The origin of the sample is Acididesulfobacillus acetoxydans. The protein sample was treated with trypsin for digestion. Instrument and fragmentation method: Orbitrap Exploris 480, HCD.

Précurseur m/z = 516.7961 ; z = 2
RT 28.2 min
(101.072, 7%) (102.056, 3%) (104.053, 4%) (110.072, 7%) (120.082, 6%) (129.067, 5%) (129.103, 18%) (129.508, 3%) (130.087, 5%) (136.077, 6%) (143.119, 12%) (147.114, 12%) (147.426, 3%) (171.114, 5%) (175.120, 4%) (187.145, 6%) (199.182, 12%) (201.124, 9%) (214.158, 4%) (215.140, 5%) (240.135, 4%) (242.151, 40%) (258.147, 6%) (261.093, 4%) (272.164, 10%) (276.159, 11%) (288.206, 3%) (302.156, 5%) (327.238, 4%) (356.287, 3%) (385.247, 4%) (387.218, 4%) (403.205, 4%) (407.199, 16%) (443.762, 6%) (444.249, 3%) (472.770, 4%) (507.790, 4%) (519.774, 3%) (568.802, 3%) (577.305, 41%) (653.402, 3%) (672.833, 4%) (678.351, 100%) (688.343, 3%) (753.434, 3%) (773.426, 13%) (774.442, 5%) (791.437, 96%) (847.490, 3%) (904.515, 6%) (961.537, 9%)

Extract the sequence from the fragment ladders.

The precursor at m/z 516.7961 with charge 2+ has a neutral mass of 1031.578 Da.

y ladder, read from the C-terminal end, beginning with water plus a proton (19.018):
y1 147.114: +128.096 = K
y2 276.159: +129.045 = E
y3 407.199: +131.040 = M
y5 577.305: +170.106 = a gap that could be A + V, or G + L/I
y6 678.351: +101.046 = T
y7 791.437: +113.086 = L/I
y8 904.515: +113.078 = L/I
y9 961.537: +57.022 = G
Step from the final y ion to the whole peptide (MH+): 71.05 = A

Stepping through the b ions from the N-terminus, beginning from a proton (1.007):
b ion 129.067: +128.060 = a gap that could be Q, or A + G
b ion 242.151: +113.084 = L/I

Reading, N- to C-terminus: AGLLT[gap 170.106]MEK (unresolved stretches are given as masses). L is written for L/I.

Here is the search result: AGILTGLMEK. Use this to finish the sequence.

170.106 = GL (calculated 170.106)
The peptide's calculated mass is 1031.569 Da.

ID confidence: 99%
Annotated peaks: 678.35 [y6], 791.44 [y7], 577.31 [y5], 242.15 [b3], 129.10 [y1-H2O], 407.20 [y3], 773.43 [y7-H2O], 147.11 [y1], 143.12 [int. GI-CO], 276.16 [y2], 272.16 [int. LTG], 961.54 [y9], 101.07 [a2], 904.52 [y8], 258.15 [y2-H2O], 187.15 [int. LT-CO], 443.76 [y8-H2O++], 215.14 [int. LT], 171.11 [int. GI], 129.07 [b2], 302.16 [int. GLM], 130.09 [y1-NH3], 104.05 [imm. M], 261.09 [int. ME], 385.25 [int. GILT], 387.22 [y7-H2O++], 507.79 [precursor-H2O++], 214.16 [a3], 403.21 [int. TGLM], 102.06 [imm. E], 444.25 [y8-NH3++]